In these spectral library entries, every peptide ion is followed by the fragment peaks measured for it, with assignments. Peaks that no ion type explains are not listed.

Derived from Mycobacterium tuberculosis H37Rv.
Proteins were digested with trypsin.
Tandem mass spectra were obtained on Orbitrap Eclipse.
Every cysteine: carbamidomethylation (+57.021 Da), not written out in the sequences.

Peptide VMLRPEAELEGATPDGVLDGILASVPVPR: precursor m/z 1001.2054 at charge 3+
838.516 [999] = y8 | 468.293 [990] = y4 | 725.432 [778] = y7 | 1236.733 [663] = y12 | 1008.621 [662] = y10 |
1397.713 [651] = b13 | 1123.649 [643] = y11 | 654.395 [634] = y6 | 926.480 [429] = b8 | 1296.664 [418] = b12 |
1168.606 [396] = b10 | 567.361 [347] = y5 | 272.171 [326] = y2 | 270.108 [283] = int(PDG) | 1039.560 [280] = b9 |
597.290 [236] = int(PDGVLD) | 1604.907 [232] = y16 | 1369.719 [219] = a13 | 369.177 [218] = int(PDGV) | 1225.632 [195] = b11 |
613.317 [175] = b11^2 | 699.356 [170] = b13^2 | 1379.706 [169] = b13-H2O | 1268.673 [164] = a12 | 255.145 [148] = y2-NH3 |
520.286 [148] = b9^2 | 802.954 [148] = y16^2 | 482.260 [132] = int(PDGVL) | 213.086 [129] = int(PD) | 951.602 [125] = y9 |
500.300 [102] = b4 | 648.835 [100] = b12^2
Match confidence: 0.99

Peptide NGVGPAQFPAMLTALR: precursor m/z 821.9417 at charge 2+
872.506 [999] = y8 | 1019.574 [457] = y9 | 1373.747 [260] = y13 iso1 | 1372.742 [238] = y13 | 1147.634 [177] = y10 |
271.141 [174] = b3 | 1315.723 [168] = y12 | 172.072 [154] = b2 | 297.157 [138] = int(PAQ) | 354.179 [112] = int(GPAQ) |
226.119 [80] = int(GPA) | 1219.674 [74] = y11 iso1 | 1218.670 [72] = y11 | 175.119 [70] = y1 | 758.430 [67] = y7-NH3 |
243.146 [67] = a3 | 479.227 [56] = b6-NH3 | 460.290 [51] = y4 | 573.375 [49] = y5 | 658.364 [48] = y12^2 |
1130.613 [46] = y10-NH3 | 144.077 [45] = a2 | 328.163 [44] = b4 | 254.114 [41] = b3-NH3 | 775.453 [40] = y7 |
120.081 [40] = Imm-F | 444.225 [39] = int(PAQF)
Match confidence: 0.99

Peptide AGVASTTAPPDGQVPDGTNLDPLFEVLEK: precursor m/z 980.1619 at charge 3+
974.558 [999] = y8 | 594.291 [853] = int(PPDGQV) | 495.222 [562] = int(PPDGQ) | 1140.576 [554] = y21^2 | 1089.584 [443] = y9 |
843.934 [348] = y15^2 | 641.328 [219] = b8-H2O | 389.241 [178] = y3 | 570.290 [178] = b7-H2O | 487.256 [167] = b6 |
1252.619 [164] = b14 | 1153.551 [155] = b13 | 764.416 [145] = y6 | 586.327 [142] = int(PLFEV) | 1202.662 [134] = y10 |
617.353 [122] = y5 | 1316.712 [114] = y11 | 488.308 [113] = y4 | 276.157 [108] = y2 | 120.081 [107] = Imm-F |
598.286 [95] = int(PDGTNL) | 228.135 [95] = b3 | 699.410 [95] = int(PLFEVL) | 213.087 [93] = int(PD)
Match confidence: 0.99

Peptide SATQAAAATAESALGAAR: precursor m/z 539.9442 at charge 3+
374.215 [999] = y4 | 487.300 [622] = y5 | 645.369 [561] = y7 | 774.411 [407] = y8 | 558.338 [342] = y6 |
175.119 [313] = y1 | 845.447 [171] = y9 | 601.296 [145] = b7 | 131.081 [145] = a2 | 512.251 [144] = b6-H2O |
756.392 [113] = y8-H2O | 159.076 [111] = b2 | 230.113 [109] = int(TQ) | 583.283 [106] = b7-H2O | 530.259 [102] = b6
Match confidence: 0.99

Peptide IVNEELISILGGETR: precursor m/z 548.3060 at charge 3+
519.254 [999] = y5 | 632.338 [491] = y6 | 173.129 [270] = int(IS-CO) | 201.124 [191] = int(IS) | 832.453 [186] = y8 |
698.373 [151] = b6 | 276.167 [148] = y2 | 462.232 [146] = y4 | 585.290 [143] = b5 | 880.476 [116] = b8-H2O |
486.221 [106] = int(NEEL) | 175.119 [100] = y1 | 185.165 [86] = a2 | 373.137 [85] = int(NEE) | 244.094 [74] = int(NE) |
745.422 [72] = y7 | 681.347 [48] = b6-NH3
Match confidence: 0.99